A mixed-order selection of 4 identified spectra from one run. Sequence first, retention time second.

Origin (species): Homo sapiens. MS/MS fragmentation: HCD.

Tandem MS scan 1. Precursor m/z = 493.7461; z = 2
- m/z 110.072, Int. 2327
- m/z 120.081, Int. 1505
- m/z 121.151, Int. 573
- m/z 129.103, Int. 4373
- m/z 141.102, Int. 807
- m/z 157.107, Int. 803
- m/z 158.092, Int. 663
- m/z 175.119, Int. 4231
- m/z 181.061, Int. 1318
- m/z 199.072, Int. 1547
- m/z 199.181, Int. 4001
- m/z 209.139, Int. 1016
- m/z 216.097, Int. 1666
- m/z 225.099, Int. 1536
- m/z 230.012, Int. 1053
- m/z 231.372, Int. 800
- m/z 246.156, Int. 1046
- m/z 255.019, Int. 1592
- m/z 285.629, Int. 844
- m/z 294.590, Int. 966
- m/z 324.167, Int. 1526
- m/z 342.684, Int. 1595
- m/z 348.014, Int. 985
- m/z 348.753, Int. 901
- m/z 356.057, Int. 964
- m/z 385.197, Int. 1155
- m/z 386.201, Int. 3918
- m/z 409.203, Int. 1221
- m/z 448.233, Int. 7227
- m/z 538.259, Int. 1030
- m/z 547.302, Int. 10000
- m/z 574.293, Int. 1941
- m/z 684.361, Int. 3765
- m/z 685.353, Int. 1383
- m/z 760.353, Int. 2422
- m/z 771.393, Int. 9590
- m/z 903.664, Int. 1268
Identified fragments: 175.119: y1 +R; 246.156: y2 +A; 448.233: y4 +MA; 547.302: y5 +V; 684.361: y6 +H; 342.684: y6(2+); 771.393: y7 +S; 386.201: y7(2+); 216.097: b2 +SQ; 157.107: y1-H2O; 158.092: y1-NH3; 199.072: b2-NH3; 225.099: internal-SH; 324.167: internal-SHV; 110.072: imm(H)
ID: SQSHVMAAR (0.99)
Retention time: 30.5 min

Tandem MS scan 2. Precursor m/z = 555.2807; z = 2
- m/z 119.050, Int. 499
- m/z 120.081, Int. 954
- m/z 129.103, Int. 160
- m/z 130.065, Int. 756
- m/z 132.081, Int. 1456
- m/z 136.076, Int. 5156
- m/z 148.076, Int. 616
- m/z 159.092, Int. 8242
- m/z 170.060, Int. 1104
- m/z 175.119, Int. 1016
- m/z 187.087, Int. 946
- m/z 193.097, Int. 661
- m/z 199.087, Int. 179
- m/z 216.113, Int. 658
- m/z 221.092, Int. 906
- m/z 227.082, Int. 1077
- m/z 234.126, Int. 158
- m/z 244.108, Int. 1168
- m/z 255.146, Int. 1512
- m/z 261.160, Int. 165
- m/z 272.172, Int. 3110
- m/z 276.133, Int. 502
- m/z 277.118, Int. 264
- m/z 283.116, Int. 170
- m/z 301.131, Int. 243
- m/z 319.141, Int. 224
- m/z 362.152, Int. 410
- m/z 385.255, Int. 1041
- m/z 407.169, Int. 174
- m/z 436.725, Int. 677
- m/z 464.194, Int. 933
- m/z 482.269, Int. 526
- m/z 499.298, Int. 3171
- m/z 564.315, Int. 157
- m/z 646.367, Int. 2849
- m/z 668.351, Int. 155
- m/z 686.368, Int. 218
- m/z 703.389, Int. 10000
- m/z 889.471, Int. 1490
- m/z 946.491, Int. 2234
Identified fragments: 175.119: y1 +R; 272.172: y2 +P; 385.255: y3 +L; 499.298: y4 +N; 646.367: y5 +F; 703.389: y6 +G; 889.471: y7 +W; 946.491: y8 +G; 221.092: b2 +YG; 407.169: b3 +W; 464.194: b4 +G; 255.146: y2-NH3; 482.269: y4-NH3; 686.368: y6-NH3; 436.725: y7-NH3(2+); 193.097: a2; 216.113: internal-GW-CO; 244.108: internal-GW; 301.131: internal-GWG; 319.141: internal-GFN; 120.081: imm(F); 136.076: imm(Y); 159.092: imm(W)
ID: YGWGFNLPR (0.99)
Retention time: 51.6 min

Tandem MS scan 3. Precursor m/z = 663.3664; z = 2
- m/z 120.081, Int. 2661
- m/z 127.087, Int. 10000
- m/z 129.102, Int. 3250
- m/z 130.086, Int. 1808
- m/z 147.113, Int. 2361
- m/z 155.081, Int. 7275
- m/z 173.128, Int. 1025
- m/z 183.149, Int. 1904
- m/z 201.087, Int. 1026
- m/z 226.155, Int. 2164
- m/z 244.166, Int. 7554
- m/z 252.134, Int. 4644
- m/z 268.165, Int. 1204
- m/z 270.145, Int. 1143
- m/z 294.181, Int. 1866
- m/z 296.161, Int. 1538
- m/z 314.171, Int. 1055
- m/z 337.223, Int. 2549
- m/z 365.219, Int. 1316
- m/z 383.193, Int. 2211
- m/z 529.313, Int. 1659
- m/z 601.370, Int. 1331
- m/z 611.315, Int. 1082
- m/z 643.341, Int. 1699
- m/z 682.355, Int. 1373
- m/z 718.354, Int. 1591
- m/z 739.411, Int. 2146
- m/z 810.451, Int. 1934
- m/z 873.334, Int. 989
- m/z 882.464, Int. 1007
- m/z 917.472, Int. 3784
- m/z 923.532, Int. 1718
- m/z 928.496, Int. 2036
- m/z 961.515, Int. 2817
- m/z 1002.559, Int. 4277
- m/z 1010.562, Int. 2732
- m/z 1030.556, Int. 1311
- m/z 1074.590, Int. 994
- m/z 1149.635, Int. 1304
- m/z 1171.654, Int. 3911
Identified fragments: 147.113: y1 +K; 244.166: y2 +P; 529.313: y4 +WV; 961.515: y8; 1074.590: y9 +L; 1171.654: y10 +P; 155.081: b2 +GP; 252.134: b3 +P; 365.219: b4 +L; 129.102: y1-H2O; 130.086: y1-NH3; 226.155: y2-H2O; 739.411: y6-H2O; 127.087: a2; 337.223: a4; 268.165: internal-PLG; 643.341: internal-PLGFLD; 120.081: imm(F)
ID: GPPLGFLDWVPK (0.99)
Retention time: 61.4 min

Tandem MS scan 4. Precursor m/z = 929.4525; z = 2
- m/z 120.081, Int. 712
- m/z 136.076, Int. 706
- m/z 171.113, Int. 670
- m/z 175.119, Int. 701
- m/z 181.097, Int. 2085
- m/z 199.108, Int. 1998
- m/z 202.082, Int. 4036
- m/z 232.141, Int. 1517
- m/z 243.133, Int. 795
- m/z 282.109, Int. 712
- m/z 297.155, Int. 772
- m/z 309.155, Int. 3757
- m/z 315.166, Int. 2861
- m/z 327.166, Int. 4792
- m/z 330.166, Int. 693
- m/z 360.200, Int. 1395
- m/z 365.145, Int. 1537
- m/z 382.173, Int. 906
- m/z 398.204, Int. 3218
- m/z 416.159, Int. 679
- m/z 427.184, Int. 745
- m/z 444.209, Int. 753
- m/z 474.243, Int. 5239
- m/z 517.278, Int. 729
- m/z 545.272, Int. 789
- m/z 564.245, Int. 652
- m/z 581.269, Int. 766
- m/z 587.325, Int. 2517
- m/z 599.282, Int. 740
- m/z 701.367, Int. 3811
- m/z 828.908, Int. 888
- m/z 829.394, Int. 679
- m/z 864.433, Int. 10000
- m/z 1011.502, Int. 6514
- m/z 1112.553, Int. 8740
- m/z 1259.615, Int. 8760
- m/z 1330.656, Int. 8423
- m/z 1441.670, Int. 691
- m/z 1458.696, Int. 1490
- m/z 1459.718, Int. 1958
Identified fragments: 175.119: y1 +R; 232.141: y2 +G; 360.200: y3 +Q; 474.243: y4 +N; 587.325: y5 +I; 701.367: y6 +N; 864.433: y7 +Y; 1011.502: y8 +F; 1112.553: y9 +T; 1259.615: y10 +F; 1330.656: y11 +A; 828.908: y14(2+) +PTQ; 202.082: b2 +SN; 599.282: b6; 282.109: b3-NH3; 382.173: b4-H2O; 581.269: b6-H2O; 171.113: internal-PT-CO; 181.097: internal-PT-H2O; 199.108: internal-PT; 309.155: internal-PTQ-H2O; 327.166: internal-PTQ; 398.204: internal-PTQA; 545.272: internal-PTQAF; 120.081: imm(F); 136.076: imm(Y)
ID: SNPTQAFTFYNINQGR (0.99)
Retention time: 48.1 min